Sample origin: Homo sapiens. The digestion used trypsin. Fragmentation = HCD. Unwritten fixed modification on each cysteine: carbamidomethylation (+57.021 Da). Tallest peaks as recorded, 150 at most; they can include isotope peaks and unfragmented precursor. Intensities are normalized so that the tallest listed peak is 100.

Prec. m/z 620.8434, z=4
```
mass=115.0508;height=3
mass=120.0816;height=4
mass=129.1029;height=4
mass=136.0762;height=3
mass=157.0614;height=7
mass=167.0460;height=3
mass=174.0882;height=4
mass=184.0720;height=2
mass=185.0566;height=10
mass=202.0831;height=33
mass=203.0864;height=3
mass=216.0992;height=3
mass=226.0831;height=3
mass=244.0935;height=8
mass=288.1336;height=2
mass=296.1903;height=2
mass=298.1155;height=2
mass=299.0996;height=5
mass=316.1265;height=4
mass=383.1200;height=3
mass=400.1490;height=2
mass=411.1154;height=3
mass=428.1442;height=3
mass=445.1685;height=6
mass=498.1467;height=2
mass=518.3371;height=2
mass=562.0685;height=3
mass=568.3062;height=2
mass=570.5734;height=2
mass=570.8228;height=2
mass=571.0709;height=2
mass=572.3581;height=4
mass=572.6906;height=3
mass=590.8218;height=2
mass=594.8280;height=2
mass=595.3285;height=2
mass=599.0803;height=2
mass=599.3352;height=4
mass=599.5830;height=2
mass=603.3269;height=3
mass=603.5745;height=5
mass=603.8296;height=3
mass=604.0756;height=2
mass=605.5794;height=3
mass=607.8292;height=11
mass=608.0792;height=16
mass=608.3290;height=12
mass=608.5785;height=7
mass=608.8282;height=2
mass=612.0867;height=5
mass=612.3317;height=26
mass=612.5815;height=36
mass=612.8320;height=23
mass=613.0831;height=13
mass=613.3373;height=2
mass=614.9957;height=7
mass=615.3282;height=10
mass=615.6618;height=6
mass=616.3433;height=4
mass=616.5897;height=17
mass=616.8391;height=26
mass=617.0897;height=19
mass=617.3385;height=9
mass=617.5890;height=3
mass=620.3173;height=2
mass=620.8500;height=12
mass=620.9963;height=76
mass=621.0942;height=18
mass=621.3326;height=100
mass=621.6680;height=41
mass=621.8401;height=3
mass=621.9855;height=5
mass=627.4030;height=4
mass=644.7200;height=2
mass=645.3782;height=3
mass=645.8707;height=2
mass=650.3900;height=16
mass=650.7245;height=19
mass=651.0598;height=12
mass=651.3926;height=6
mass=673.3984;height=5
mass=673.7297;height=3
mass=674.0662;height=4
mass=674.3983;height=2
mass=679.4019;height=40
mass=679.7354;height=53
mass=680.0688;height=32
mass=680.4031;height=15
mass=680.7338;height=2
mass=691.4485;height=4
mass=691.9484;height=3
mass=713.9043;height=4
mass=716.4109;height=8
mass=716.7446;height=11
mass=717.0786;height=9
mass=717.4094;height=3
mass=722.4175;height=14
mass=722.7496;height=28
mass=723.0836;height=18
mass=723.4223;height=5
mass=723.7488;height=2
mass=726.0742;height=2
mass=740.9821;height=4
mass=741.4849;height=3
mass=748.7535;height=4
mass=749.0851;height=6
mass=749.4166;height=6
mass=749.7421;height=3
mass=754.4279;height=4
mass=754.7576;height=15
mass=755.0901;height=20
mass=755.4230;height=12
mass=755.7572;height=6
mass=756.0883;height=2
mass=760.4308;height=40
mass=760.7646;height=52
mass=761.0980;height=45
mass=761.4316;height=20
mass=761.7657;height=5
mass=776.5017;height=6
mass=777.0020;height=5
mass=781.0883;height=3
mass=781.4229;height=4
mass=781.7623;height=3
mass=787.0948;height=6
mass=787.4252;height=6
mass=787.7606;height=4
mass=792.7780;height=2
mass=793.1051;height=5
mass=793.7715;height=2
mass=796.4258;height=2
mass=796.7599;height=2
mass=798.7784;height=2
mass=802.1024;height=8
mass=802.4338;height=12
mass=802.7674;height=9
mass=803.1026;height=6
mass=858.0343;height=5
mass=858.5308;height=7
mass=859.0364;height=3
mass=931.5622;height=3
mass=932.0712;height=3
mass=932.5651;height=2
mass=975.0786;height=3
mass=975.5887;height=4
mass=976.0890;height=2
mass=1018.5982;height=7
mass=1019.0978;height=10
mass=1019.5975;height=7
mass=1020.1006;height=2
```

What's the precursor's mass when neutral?
2479.344 Da, which is the difference m/z − 1.00728 multiplied by 4.

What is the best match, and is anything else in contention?
  SNNESSFYAVKLARHLFKIQK: 99%

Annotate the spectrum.
120.08 is imm F, 129.10 is y1-H2O, 136.08 is imm Y, 174.09 is a2, 184.07 is b2-H2O, 185.06 is b2-NH3, 202.08 is b2, 203.09 is b2 M+1, 288.13 is a3, 298.12 is b3-H2O, 299.10 is b3-NH3, 316.13 is b3, 428.14 is b4-NH3, 445.17 is b4, 570.57 is y19⁴⁺, 570.82 is y19⁴⁺ M+1, 571.07 is y19⁴⁺ M+2, 572.36 is y14³⁺, 572.69 is y14³⁺ M+1, 616.34 is precursor-H2O⁴⁺, 616.59 is precursor-NH3⁴⁺, 616.84 is precursor-NH3⁴⁺ M+1, 617.09 is precursor-NH3⁴⁺ M+2, 617.34 is precursor-NH3⁴⁺ M+3, 627.40 is y10²⁺, 650.39 is y16³⁺, 650.72 is y16³⁺ M+1, 651.06 is y16³⁺ M+2, 651.39 is y16³⁺ M+3, 679.40 is y17³⁺, 679.74 is y17³⁺ M+1, 680.07 is y17³⁺ M+2, 680.40 is y17³⁺ M+3, 691.45 is y11²⁺, 691.95 is y11²⁺ M+1, 722.42 is y18³⁺, 722.75 is y18³⁺ M+1, 723.08 is y18³⁺ M+2, 723.42 is y18³⁺ M+3, 740.98 is y12²⁺, 741.48 is y12²⁺ M+1, 760.43 is y19³⁺, 760.76 is y19³⁺ M+1, 761.10 is y19³⁺ M+2, 761.43 is y19³⁺ M+3, 776.50 is y6, 858.03 is y14²⁺, 858.53 is y14²⁺ M+1, 859.04 is y14²⁺ M+2, 931.56 is y15²⁺, 932.07 is y15²⁺ M+1, 932.57 is y15²⁺ M+2, 975.08 is y16²⁺, 975.59 is y16²⁺ M+1, 976.09 is y16²⁺ M+2, 1018.60 is y17²⁺, 1019.10 is y17²⁺ M+1, 1019.60 is y17²⁺ M+2, 1020.10 is y17²⁺ M+3